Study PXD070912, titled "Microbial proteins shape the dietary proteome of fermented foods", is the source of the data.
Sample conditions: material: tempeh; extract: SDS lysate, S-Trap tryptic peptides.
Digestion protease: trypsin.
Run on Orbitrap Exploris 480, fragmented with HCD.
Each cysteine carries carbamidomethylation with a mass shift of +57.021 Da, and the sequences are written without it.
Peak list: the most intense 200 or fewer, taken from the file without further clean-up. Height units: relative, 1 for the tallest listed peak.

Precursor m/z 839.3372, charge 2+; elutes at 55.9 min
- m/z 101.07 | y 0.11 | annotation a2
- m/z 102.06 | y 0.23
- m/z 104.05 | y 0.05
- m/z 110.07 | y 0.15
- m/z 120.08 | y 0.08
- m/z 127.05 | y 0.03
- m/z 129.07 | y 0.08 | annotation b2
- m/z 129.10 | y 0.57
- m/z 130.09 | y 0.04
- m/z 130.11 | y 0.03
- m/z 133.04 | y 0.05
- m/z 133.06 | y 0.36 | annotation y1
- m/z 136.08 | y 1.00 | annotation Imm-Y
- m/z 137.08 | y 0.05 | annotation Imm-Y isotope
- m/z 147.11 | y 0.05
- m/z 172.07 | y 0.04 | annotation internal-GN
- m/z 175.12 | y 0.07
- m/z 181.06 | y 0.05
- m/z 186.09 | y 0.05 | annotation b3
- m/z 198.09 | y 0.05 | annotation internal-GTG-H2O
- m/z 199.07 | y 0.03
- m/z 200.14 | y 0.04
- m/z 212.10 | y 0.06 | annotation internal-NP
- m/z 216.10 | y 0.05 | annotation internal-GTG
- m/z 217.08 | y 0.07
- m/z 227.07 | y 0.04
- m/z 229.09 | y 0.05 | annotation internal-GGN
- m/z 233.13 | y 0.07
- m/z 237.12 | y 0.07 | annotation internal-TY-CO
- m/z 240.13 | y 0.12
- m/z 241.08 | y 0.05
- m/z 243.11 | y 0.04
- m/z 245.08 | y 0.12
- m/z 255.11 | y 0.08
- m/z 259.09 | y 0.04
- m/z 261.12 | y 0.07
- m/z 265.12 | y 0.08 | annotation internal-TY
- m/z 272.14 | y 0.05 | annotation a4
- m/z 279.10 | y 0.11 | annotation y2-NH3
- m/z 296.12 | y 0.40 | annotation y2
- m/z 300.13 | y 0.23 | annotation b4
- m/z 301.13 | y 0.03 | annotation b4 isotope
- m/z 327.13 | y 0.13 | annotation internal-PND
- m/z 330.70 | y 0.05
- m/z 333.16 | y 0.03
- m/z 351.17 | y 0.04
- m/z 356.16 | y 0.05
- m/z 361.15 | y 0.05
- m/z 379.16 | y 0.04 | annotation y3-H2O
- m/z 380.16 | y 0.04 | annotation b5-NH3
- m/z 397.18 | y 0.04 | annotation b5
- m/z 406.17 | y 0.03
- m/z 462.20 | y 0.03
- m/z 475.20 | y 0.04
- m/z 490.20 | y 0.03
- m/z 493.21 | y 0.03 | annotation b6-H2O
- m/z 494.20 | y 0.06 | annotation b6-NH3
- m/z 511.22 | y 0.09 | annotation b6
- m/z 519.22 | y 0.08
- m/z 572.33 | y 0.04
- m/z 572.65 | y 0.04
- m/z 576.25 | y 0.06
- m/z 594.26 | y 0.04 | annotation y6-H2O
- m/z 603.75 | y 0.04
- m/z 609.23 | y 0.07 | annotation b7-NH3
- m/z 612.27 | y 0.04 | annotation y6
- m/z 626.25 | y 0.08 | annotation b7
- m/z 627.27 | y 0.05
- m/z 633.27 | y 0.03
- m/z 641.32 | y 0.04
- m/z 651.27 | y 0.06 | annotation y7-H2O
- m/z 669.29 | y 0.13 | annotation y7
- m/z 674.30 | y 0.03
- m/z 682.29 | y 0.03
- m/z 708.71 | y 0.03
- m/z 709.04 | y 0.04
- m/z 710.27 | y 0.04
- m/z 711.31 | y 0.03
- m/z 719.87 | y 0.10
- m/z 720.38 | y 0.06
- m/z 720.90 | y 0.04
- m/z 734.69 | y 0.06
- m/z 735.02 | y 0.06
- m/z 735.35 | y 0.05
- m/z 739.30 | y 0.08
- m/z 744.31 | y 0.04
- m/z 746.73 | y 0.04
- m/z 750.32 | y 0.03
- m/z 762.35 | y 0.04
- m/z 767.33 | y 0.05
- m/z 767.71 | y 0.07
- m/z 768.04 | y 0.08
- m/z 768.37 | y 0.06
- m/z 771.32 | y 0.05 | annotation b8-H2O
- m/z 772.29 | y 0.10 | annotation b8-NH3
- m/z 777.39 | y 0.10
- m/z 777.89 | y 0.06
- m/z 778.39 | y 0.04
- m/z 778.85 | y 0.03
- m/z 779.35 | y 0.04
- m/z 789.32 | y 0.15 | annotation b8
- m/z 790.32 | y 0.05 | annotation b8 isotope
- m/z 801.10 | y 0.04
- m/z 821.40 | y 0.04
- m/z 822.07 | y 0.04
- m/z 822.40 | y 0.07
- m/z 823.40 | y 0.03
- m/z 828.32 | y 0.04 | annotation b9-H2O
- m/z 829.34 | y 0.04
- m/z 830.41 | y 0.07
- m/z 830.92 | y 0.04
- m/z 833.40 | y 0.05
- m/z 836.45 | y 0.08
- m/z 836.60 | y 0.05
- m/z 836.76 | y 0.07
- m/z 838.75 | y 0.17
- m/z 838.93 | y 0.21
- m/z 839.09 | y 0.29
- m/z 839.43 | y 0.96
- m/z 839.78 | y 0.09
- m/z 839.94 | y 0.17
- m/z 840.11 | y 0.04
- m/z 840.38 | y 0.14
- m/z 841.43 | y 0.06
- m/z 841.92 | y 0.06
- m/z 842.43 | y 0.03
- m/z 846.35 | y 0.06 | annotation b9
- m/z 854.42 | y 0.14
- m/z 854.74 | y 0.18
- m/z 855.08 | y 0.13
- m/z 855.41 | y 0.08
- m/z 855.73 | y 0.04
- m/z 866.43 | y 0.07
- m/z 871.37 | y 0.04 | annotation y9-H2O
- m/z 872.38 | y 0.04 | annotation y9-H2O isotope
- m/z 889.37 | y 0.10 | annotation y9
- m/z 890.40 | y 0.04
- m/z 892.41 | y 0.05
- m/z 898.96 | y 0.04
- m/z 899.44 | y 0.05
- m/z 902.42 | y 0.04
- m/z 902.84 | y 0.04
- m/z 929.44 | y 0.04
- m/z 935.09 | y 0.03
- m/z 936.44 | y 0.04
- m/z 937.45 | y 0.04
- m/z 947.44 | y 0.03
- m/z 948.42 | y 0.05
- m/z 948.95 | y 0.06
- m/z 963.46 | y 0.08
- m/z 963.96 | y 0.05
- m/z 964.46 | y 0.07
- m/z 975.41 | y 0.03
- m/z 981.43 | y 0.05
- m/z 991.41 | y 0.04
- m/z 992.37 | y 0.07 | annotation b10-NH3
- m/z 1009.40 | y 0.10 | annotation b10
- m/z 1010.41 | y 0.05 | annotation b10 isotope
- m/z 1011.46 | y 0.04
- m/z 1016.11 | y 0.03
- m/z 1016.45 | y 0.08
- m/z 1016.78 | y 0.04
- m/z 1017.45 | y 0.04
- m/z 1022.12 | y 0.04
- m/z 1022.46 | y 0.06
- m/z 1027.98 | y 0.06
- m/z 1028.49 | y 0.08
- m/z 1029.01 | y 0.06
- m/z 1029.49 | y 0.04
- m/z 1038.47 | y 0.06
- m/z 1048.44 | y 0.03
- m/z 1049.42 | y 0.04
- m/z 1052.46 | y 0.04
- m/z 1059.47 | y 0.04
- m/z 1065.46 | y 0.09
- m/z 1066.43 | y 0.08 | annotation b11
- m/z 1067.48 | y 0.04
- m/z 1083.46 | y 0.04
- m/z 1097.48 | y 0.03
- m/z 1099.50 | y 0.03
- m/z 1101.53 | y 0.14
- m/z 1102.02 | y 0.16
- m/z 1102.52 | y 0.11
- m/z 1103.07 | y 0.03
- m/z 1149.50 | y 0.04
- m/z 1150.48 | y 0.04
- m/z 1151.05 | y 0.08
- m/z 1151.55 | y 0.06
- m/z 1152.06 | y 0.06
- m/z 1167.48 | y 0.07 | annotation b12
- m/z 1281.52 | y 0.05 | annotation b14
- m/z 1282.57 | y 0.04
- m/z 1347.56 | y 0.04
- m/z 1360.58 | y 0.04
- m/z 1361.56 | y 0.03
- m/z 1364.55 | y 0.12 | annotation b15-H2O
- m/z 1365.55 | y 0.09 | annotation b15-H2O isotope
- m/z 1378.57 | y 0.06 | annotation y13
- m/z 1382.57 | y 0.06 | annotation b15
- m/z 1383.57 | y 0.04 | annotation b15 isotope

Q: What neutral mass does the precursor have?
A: Applying (m/z − 1.00728) × 2 yields 1676.660 Da.

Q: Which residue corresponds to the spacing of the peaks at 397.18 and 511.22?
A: Observed difference: 114.04. Matching residue: asparagine (N). Residue mass: 114.04.

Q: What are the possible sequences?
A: AGGNPNDYGYGTGGTYN
Est. probability: 0.90

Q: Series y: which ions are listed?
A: y1, y2, y6, y7, y9 and y13.